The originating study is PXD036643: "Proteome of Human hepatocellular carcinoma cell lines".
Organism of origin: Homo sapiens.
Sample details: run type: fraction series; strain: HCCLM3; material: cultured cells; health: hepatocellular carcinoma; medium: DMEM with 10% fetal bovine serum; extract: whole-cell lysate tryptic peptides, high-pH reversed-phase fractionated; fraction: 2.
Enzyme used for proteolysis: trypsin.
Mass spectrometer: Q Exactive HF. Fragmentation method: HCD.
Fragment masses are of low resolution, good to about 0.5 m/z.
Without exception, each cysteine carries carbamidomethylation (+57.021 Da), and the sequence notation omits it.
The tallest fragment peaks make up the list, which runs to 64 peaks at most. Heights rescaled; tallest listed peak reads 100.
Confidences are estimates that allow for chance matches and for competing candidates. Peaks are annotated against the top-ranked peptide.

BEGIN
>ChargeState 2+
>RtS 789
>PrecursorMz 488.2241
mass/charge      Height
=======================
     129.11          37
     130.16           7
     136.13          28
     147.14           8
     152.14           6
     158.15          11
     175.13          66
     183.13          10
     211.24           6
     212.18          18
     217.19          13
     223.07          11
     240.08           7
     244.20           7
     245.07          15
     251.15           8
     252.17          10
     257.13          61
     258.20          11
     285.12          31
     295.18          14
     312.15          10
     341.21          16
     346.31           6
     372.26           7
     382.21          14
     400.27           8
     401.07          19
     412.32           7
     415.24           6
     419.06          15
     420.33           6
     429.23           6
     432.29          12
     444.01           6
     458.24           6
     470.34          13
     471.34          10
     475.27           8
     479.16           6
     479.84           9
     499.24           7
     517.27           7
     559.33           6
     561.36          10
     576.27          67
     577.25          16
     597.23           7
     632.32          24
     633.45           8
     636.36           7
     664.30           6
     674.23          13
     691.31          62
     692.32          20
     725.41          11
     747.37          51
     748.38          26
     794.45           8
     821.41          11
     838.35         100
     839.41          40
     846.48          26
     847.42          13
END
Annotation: {"175.13": "y1 +R", "312.15": "y2 +H", "475.27": "y3 +Y", "576.27": "y4 +T", "691.31": "y5 +D", "346.31": "y5++", "838.35": "y6 +F", "285.12": "b2 +HF", "400.27": "b3 +D", "664.30": "b5 +TY", "295.18": "y2-NH3", "458.24": "y3-NH3", "559.33": "y4-NH3", "674.23": "y5-NH3", "382.21": "b3-H2O", "257.13": "a2", "372.26": "a3", "636.36": "a5", "479.16": "precursor-H2O++", "136.13": "Imm-Y", "577.25": "y4 isotope", "692.32": "y5 isotope", "839.41": "y6 isotope"}
Proposed sequence: HFDTYHR - 0.99
Modifications: none | Molecular formula: C44H58N14O12 | Calculated mass: 974.4359 Da | Precursor error: -2.3 ppm | Intensity explained: 54% | Backbone bonds with an ion: 6 of 6 | Protein's organism: Homo sapiens | Neutral mass: 974.434 Da | Residues whose order the peaks leave open: none